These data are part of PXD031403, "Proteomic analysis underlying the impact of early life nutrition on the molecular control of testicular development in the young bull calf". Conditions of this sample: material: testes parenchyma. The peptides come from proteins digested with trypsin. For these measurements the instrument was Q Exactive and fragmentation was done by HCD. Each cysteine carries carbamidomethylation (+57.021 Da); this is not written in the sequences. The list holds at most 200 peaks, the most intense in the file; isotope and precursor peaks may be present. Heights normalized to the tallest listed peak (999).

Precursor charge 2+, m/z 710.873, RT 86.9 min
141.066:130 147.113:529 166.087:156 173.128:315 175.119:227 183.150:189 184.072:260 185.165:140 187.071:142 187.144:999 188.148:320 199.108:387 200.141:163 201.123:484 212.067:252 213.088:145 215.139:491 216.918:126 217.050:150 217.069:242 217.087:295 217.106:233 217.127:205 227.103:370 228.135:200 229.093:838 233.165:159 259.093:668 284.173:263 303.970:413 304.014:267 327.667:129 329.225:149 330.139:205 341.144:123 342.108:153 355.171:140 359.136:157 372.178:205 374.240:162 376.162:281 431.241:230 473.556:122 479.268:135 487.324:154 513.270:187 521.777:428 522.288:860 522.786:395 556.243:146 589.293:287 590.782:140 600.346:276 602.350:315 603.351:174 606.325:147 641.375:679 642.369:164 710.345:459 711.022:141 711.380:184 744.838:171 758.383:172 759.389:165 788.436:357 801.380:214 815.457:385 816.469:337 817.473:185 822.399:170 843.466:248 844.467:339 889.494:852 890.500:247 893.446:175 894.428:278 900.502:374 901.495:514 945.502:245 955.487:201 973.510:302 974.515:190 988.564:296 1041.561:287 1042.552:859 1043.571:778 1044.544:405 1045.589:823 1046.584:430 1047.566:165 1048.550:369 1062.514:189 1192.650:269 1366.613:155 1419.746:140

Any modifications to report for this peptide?
No, none to report.

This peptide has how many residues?
A total of 12 residues.

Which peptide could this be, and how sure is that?
NNFGVTFPIFHK 0.99

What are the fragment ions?
147.11	y1
212.07	b2-NH3
229.09	b2
284.17	y2
359.14	b3-NH3
376.16	b3
431.24	y3
641.38	y5
889.49	y7
890.50	y7 isotope
988.56	y8
1045.59	y9
1046.58	y9 isotope
1192.65	y10

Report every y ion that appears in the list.
y1, y2, y3, y5, y7, y8, y9 and y10.